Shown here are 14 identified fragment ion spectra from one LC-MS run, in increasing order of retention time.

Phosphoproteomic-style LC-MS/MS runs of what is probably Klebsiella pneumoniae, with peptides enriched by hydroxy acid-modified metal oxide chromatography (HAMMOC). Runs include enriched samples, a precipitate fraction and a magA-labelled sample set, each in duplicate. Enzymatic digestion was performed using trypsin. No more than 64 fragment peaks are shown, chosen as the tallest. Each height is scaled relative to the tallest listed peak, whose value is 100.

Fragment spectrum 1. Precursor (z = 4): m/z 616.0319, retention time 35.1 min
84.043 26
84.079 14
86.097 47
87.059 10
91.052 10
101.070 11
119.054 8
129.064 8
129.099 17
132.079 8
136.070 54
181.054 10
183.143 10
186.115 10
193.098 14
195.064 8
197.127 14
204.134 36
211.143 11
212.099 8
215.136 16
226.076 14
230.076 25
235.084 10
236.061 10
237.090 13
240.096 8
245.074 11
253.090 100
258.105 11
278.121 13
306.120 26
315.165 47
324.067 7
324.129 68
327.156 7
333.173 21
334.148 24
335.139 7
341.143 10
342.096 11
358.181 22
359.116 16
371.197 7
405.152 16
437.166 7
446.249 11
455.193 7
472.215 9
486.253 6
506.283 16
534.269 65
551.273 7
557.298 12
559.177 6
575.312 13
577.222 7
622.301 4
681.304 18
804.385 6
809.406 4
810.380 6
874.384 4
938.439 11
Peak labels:
204.13,y2
333.17,y3
446.25,y4
575.31,y5
804.39,y7
253.09,b2
324.13,b3
534.27,b5
681.30,b6
341.14,b6++
938.44,b8
129.10,y1-H2O
315.17,y3-H2O
557.30,y5-H2O
235.08,b2-H2O
306.12,b3-H2O
211.14,PL internal
230.08,ND internal
240.10,QE-H2O internal
245.07,DE internal
258.11,QE internal
335.14,GYN internal
358.18,PLM[Oxidation] internal
359.12,NDE internal
371.20,QEI internal
84.04,imm(E-H2O)
84.08,imm(K-NH3)
86.10,imm(L/I)
101.07,imm(Q)
ID: DHAPLM[Oxidation]QEINQSGGYNDEIEGK (confidence 90%)
PTMs: oxidation on M6 | Chemical formula: C102H157N29O40S | Backbone bonds with an ion: 10 of 21 | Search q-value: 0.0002 | Measured neutral mass: 2460.098 Da

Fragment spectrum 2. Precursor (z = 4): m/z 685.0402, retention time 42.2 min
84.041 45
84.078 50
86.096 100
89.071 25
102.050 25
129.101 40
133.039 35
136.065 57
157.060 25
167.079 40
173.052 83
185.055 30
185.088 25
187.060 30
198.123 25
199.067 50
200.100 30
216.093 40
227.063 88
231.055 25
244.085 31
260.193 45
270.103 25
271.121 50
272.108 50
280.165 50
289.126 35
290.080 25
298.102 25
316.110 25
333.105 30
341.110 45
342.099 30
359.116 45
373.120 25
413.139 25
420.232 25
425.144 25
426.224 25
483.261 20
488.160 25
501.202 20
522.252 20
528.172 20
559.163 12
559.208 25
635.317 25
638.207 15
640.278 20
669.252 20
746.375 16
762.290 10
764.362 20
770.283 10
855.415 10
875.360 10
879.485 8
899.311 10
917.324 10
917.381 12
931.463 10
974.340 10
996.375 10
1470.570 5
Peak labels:
260.19,y2
420.23,y3
635.32,y6
764.36,y7
173.05,b2
244.09,b3
488.16,b5
559.21,b6
917.32,b9
746.38,y7-H2O
669.25,b7-H2O
899.31,b9-H2O
216.09,a3
298.10,AED-H2O internal
316.11,AED internal
359.12,QDD internal
84.04,imm(E-H2O)
84.08,imm(K-NH3)
86.10,imm(L/I)
ID: DGAEDAQDDLAPSIQDDGC[Carbamidomethyl]ESGAC[Carbamidomethyl]KI (confidence 90%)
PTMs: carbamidomethylation on C19 and carbamidomethylation on C24 | Chemical formula: C107H169N31O49S2 | Backbone bonds with an ion: 9 of 25 | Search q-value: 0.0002 | Measured neutral mass: 2736.132 Da

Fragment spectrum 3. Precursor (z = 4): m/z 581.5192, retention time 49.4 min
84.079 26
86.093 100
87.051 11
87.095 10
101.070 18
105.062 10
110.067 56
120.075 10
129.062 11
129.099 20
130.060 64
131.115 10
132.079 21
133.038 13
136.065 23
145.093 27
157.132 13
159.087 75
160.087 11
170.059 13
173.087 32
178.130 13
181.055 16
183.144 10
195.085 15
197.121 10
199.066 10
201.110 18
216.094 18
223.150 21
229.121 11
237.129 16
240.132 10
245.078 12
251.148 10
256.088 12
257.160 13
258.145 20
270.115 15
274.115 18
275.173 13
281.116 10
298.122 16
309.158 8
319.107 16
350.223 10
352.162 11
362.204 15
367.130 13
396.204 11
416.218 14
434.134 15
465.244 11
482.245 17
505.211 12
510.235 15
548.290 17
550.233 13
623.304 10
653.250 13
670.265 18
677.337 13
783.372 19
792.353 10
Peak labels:
275.17,y2
362.20,y3
548.29,y4
677.34,y5
792.35,y6
510.24,y16++++
173.09,b2
257.16,y2-H2O
258.15,y2-NH3
145.09,a2
84.08,imm(K-NH3)
101.07,imm(Q)
ID: TAIC[Carbamidomethyl]GTDVHIYNWDEWSQK (confidence 90%)
PTMs: carbamidomethylation on C4 | Chemical formula: C103H147N27O33S | Backbone bonds with an ion: 7 of 18 | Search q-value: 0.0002 | Measured neutral mass: 2322.048 Da

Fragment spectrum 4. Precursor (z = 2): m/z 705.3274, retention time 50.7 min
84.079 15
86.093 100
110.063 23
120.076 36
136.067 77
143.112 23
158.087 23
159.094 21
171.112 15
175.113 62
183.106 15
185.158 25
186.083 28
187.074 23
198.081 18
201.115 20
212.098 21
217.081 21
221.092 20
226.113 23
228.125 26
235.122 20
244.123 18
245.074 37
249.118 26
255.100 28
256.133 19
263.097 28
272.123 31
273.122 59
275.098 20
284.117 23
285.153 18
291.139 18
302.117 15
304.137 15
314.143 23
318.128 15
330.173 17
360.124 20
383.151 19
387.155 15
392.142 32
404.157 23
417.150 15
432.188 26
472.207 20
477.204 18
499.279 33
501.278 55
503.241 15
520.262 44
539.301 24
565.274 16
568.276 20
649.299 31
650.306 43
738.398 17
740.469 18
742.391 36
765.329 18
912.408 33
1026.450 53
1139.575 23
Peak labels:
175.11,y1
520.26,y4
649.30,y5
272.12,b3
158.09,y1-NH3
273.12,y2-NH3
404.16,y3-NH3
503.24,y4-NH3
244.12,a3
392.14,FDE internal
86.09,imm(L/I)
ID: GDVLNFDEVMDR (confidence 90%)
PTMs: none | Chemical formula: C59H92N16O22S | Backbone bonds with an ion: 4 of 11 | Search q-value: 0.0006 | Measured neutral mass: 1408.640 Da

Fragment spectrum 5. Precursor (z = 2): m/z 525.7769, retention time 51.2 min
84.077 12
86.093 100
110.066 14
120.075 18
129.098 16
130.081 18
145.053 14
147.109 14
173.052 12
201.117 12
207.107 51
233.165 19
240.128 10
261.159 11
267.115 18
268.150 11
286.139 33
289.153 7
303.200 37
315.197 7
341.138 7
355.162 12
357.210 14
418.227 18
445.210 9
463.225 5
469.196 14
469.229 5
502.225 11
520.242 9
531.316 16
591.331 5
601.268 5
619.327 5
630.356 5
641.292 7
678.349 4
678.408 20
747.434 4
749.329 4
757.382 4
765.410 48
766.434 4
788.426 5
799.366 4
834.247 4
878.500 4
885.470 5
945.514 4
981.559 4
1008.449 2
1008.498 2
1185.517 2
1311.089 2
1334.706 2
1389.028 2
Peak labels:
147.11,y1
303.20,y3
418.23,y4
531.32,y5
765.41,y7
878.50,y8
173.05,b2
286.14,b3
520.24,b5
355.16,b4-H2O
502.23,b5-H2O
ID: DGLSFLDGVK (confidence 99%)
PTMs: none | Chemical formula: C47H75N11O16 | Backbone bonds with an ion: 6 of 9 | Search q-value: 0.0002 | Measured neutral mass: 1049.539 Da

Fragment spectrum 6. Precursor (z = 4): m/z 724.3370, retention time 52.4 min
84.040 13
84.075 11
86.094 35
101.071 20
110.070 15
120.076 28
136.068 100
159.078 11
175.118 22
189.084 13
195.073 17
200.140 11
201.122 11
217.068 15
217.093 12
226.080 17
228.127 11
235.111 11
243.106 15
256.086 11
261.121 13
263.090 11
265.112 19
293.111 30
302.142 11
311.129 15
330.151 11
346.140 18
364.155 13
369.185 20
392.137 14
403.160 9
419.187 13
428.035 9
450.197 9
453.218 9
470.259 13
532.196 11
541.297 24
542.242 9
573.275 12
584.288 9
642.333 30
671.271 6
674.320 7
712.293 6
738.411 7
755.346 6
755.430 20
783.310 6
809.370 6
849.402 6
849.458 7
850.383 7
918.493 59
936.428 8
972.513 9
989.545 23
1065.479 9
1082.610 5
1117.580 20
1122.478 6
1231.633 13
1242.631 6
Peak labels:
175.12,y1
369.19,y3
470.26,y4
541.30,y5
642.33,y6
755.43,y7
918.49,y8
989.55,y9
1117.58,y10
1231.63,y11
453.22,y4-NH3
738.41,y7-NH3
972.51,y9-NH3
850.38,b8-H2O
346.14,AYE-H2O internal
364.16,AYE internal
86.09,imm(L/I)
101.07,imm(Q)
110.07,imm(H)
ID: AAYEAFQSGM[Oxidation]SEFDINQAYLTATGHR (confidence 90%)
PTMs: oxidation on M10 | Chemical formula: C126H184N34O43S | Backbone bonds with an ion: 10 of 25 | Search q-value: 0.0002 | Measured neutral mass: 2893.319 Da

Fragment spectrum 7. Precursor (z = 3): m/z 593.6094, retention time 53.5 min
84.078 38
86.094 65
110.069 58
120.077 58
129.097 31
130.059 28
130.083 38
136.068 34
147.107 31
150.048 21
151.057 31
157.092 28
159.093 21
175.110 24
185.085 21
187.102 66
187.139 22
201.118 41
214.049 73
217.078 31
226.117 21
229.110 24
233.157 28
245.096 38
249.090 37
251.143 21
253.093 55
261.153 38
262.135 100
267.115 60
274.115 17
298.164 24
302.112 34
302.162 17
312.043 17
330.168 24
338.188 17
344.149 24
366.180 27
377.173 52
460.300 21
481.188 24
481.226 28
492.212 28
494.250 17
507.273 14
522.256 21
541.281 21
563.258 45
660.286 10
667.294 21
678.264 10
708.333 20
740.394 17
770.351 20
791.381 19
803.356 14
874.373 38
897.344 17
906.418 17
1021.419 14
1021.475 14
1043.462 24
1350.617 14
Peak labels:
262.14,y2
377.17,y3
563.26,y4
678.26,y5
791.38,y6
906.42,y7
1043.46,y8
249.09,b2
130.08,y1-NH3
660.29,y5-H2O
344.15,DLD internal
366.18,IHD internal
86.09,imm(L/I)
110.07,imm(H)
159.09,imm(W)
ID: TM[Oxidation]LFNIHDLDWDDK (confidence 99%)
PTMs: oxidation on M2 | Chemical formula: C79H115N19O26S | Backbone bonds with an ion: 8 of 13 | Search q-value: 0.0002 | Measured neutral mass: 1777.806 Da

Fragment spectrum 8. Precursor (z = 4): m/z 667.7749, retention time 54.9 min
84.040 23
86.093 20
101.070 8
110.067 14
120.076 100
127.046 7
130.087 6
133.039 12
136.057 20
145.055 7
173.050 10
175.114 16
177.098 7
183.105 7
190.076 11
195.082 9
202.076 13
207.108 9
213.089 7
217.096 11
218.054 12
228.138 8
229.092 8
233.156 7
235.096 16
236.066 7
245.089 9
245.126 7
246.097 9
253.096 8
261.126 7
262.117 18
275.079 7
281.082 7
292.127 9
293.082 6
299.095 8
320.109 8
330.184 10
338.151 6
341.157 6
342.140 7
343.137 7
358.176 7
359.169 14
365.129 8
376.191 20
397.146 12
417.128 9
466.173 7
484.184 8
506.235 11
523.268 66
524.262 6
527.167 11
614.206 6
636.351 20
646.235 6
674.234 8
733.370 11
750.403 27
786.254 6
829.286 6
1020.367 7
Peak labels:
175.11,y1
376.19,y3
523.27,y4
636.35,y5
750.40,y6
173.05,b2
245.13,y2-NH3
358.18,y3-H2O
359.17,y3-NH3
506.24,y4-NH3
733.37,y6-NH3
275.08,GC[Carbamidomethyl]G internal
292.13,GFS internal
365.13,C[Carbamidomethyl]GF internal
397.15,HGSD internal
101.07,imm(Q)
524.26,y4 isotope
ID: DGC[Carbamidomethyl]GFSFGDGC[Carbamidomethyl]HGSDSQFNLFNSR (confidence 90%)
PTMs: carbamidomethylation on C3 and carbamidomethylation on C11 | Chemical formula: C111H154N34O40S2 | Backbone bonds with an ion: 6 of 23 | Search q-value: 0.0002 | Measured neutral mass: 2667.070 Da

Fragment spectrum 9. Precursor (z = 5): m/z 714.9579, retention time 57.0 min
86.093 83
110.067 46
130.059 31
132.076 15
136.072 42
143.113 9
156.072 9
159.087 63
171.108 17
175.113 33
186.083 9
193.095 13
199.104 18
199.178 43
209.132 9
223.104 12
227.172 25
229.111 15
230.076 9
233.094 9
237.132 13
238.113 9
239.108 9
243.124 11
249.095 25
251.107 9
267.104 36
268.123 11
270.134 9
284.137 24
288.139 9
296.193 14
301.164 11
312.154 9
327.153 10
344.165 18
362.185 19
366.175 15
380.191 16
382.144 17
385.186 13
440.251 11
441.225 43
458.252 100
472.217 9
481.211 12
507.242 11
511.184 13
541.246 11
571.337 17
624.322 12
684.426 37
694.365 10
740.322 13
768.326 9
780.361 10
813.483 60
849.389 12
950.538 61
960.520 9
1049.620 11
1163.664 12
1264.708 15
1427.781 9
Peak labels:
175.11,y1
458.25,y3
571.34,y4
684.43,y5
813.48,y6
950.54,y7
1049.62,y8
1163.66,y9
1264.71,y10
1427.78,y11
960.52,y16++
227.17,b2
344.17,y2-NH3
440.25,y3-H2O
441.23,y3-NH3
624.32,y10-NH3++
296.19,b3-H2O
199.18,a2
233.09,SY-H2O internal
251.11,SY internal
288.14,TW internal
382.14,DEH internal
481.21,DEHV internal
511.18,EDEH internal
86.09,imm(L/I)
ID: IISSPTWSGLEDEHVSYNAGYTNVHELIPWR (confidence 90%)
PTMs: none | Chemical formula: C162H236N42O50 | Backbone bonds with an ion: 12 of 30 | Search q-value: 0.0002 | Measured neutral mass: 3569.753 Da

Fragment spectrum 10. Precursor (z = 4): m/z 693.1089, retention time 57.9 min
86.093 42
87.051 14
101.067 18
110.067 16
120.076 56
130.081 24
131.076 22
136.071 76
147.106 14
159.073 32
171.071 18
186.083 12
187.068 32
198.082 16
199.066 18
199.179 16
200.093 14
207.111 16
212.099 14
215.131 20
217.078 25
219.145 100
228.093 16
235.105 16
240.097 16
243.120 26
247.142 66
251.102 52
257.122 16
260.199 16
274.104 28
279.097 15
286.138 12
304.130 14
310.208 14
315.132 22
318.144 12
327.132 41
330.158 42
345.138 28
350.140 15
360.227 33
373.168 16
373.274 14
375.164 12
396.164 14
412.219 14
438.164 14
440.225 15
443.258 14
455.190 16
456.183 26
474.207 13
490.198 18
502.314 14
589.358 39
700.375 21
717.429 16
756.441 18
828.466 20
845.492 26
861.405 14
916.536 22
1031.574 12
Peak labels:
260.20,y2
373.27,y3
502.31,y4
589.36,y5
717.43,y6
845.49,y7
916.54,y8
1031.57,y9
247.14,b2
360.23,b3
130.08,y1-NH3
700.38,y6-NH3
828.47,y7-NH3
120.08,a1
219.15,a2
274.10,SAD internal
286.14,VAD internal
315.13,DAQ internal
327.13,QSE-H2O internal
345.14,QSE internal
350.14,ADY internal
443.26,SELL internal
ID: FVLLTSGANVADYASASADAQQSELLK (confidence 90%)
PTMs: none | Chemical formula: C121H193N31O43 | Backbone bonds with an ion: 10 of 26 | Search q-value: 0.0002 | Measured neutral mass: 2768.406 Da

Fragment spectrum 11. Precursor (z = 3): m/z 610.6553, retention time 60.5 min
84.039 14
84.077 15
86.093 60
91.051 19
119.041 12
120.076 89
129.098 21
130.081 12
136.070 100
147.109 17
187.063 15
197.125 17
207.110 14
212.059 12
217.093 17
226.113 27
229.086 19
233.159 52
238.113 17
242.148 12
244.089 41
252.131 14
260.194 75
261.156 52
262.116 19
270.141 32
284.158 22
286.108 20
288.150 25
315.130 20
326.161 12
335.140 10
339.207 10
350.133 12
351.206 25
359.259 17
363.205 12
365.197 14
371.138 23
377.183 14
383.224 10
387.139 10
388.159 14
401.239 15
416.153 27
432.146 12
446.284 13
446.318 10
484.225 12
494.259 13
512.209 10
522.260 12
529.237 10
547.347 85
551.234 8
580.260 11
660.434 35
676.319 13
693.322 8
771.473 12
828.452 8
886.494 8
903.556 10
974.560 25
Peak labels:
147.11,y1
260.19,y2
359.26,y3
446.28,y4
547.35,y5
660.43,y6
974.56,y9
261.16,b2
522.26,b4
693.32,b6
129.10,y1-H2O
130.08,y1-NH3
771.47,y7-NH3
886.49,y8-NH3
676.32,b6-NH3
120.08,a1
233.16,a2
270.14,TSV-H2O internal
286.11,NNG internal
288.15,TSV internal
315.13,ADQ internal
350.13,YAD internal
401.24,ITSV internal
84.08,imm(K-NH3)
86.09,imm(L/I)
ID: FLFNNGYADQITSVLK (confidence 99%)
PTMs: none | Chemical formula: C85H128N20O25 | Backbone bonds with an ion: 10 of 15 | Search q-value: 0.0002 | Measured neutral mass: 1828.944 Da

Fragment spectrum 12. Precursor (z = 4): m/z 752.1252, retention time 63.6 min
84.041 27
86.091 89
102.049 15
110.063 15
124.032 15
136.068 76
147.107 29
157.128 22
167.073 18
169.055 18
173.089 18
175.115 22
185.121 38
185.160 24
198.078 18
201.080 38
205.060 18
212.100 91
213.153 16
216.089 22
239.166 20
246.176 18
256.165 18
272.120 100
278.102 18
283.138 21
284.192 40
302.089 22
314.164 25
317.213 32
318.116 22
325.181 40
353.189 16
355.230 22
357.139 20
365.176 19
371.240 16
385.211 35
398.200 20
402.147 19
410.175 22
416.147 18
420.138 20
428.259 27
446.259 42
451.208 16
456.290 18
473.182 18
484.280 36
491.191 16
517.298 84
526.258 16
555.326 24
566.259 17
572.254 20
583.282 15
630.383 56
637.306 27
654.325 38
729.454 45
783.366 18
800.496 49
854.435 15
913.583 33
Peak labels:
147.11,y1
246.18,y2
317.21,y3
446.26,y4
517.30,y5
630.38,y6
729.45,y7
800.50,y8
913.58,y9
205.06,b2
420.14,b4
491.19,b5
428.26,y4-H2O
484.28,y10-NH3++
302.09,b3-NH3
402.15,b4-H2O
473.18,b5-H2O
526.26,b6-CH4SO
572.25,b6-H2O
583.28,b7-CH4SO
256.17,ALA internal
272.12,VGD internal
283.14,APN internal
284.19,LAV internal
325.18,PNL internal
355.23,ALAV internal
385.21,AEAL internal
ID: GM[Oxidation]NTAVGDEGGYAPNLGSNAEALAVIAEAVK (confidence 90%)
PTMs: oxidation on M2 | Chemical formula: C127H205N35O47S | Backbone bonds with an ion: 12 of 30 | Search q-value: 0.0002 | Measured neutral mass: 3004.472 Da

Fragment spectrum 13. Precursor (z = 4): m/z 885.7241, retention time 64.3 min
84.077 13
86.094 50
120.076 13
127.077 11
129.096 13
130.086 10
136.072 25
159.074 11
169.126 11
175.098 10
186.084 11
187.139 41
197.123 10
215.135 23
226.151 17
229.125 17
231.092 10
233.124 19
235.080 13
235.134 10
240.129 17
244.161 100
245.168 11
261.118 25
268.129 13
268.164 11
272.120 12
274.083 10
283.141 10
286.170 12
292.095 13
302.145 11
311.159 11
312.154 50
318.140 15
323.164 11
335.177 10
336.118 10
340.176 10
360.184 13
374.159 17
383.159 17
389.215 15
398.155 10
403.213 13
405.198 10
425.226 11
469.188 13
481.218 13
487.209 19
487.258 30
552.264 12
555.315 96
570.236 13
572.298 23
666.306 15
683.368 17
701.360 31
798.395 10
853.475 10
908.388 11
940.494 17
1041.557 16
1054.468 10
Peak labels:
244.16,y2
555.32,y5
853.48,y8
1041.56,y10
215.14,b2
286.17,b3
701.36,b7
798.40,b8
940.49,b10
130.09,y1-NH3
226.15,y2-H2O
197.12,b2-H2O
268.16,b3-H2O
187.14,a2
240.13,APA internal
272.12,GVD internal
274.08,GSM[Oxidation]-H2O internal
283.14,NAP internal
292.10,GSM[Oxidation] internal
312.15,PVD internal
318.14,GPY internal
360.18,PYV internal
86.09,imm(L/I)
245.17,y2 isotope
ID: TIATENAPAAIGPYVQGVDLGSM[Oxidation]IITSGQIPVDPK (confidence 90%)
PTMs: oxidation on M23 | Chemical formula: C156H255N39O52S | Backbone bonds with an ion: 9 of 34 | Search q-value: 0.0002 | Measured neutral mass: 3538.867 Da

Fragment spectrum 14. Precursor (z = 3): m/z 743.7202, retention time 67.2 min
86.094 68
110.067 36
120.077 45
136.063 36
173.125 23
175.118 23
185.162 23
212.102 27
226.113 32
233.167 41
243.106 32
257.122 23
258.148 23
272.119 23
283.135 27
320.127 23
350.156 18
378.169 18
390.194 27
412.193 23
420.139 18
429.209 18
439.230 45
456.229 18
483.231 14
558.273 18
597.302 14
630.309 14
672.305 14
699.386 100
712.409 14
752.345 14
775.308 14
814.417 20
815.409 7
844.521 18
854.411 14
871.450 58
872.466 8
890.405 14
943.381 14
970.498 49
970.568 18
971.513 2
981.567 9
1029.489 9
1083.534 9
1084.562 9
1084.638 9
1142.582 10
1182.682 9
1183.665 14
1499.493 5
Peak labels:
175.12,y1
439.23,y3
699.39,y5
814.42,y6
871.45,y7
970.50,y8
1182.68,y10
429.21,b5
258.15,y2-H2O
854.41,y7-NH3
226.11,b3-H2O
412.19,b5-NH3
483.23,b6-NH3
630.31,b7-NH3
1029.49,b12-H2O
243.11,GNA internal
257.12,ANA internal
320.13,GDF internal
86.09,imm(L/I)
815.41,y6 isotope
872.47,y7 isotope
971.51,y8 isotope
ID: ATANAAFGNAASVLVGDFIYTR (confidence 90%)
PTMs: none | Chemical formula: C100H153N27O31 | Backbone bonds with an ion: 8 of 21 | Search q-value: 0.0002 | Measured neutral mass: 2228.139 Da